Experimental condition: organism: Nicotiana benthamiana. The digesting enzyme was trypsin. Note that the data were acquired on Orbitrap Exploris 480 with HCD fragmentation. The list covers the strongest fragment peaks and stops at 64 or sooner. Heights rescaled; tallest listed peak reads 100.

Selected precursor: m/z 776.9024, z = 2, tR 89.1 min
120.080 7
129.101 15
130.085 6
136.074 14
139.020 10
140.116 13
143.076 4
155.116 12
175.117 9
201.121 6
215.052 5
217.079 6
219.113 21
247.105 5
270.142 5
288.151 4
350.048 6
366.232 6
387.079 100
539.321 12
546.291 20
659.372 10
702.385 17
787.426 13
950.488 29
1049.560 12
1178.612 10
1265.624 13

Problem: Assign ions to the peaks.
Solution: 136.074 is Imm-Y, 175.117 is y1, 270.142 is b3-H2O, 288.151 is b3, 546.291 is y5, 659.372 is y6, 787.426 is y7, 950.488 is y8, 1049.560 is y9, 1178.612 is y10, 1265.624 is y11

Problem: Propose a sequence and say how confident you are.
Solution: SSLSEVYQIGQSVR
Assignment confidence: 99%
Runners-up: -

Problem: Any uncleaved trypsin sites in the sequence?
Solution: No.